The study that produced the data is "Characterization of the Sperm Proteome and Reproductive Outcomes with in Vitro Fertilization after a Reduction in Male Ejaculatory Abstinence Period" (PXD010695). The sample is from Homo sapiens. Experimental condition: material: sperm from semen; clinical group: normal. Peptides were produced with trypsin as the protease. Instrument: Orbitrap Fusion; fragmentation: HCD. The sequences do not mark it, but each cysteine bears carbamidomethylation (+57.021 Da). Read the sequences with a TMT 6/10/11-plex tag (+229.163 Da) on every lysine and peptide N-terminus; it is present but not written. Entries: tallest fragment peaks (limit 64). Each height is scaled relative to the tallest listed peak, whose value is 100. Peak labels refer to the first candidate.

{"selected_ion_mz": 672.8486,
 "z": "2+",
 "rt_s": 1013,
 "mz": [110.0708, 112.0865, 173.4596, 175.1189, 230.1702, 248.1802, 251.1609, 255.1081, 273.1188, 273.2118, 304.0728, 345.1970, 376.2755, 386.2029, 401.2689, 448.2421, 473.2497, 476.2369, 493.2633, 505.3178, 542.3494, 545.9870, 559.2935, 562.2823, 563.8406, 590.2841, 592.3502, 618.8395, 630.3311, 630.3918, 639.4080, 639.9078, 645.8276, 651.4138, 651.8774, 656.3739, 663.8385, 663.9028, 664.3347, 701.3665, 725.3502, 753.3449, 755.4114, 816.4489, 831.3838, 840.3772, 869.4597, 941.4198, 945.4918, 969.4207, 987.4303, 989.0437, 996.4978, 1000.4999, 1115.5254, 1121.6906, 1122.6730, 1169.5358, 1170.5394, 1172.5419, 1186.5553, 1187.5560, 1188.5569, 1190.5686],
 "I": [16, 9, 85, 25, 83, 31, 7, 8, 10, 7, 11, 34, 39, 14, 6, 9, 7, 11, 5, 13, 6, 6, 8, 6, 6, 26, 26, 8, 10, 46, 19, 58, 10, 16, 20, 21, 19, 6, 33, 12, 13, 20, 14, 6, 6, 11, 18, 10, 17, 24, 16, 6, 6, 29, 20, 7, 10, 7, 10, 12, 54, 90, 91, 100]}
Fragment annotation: 376.2755 (y1); 505.3178 (y2); 592.3502 (y3); 755.4114 (y4); 869.4597 (y5); 1000.4999 (y6); 345.1970 (b1); 476.2369 (b2); 590.2841 (b3); 753.3449 (b4); 840.3772 (b5); 969.4207 (b6); 448.2421 (a2); 562.2823 (a3); 725.3502 (a4); 941.4198 (a6); 663.8385 (parent-H2O(2+)); 664.3347 (parent-NH3(2+)); 230.1702 (cleaved tag)
Potential peptides:
1) DMNYSEK [0.99]
Modified residues: only the fixed ones
Precursor mass error: +2.2 ppm
Matched intensity: 32%
Cleavages seen: 6 of 6
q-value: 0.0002
From protein: Cilia- and flagella-associated protein 57 (CFAP57, Q96MR6)
Protein positions: 723-729
Taxon: Homo sapiens
Stretches of unproven order: none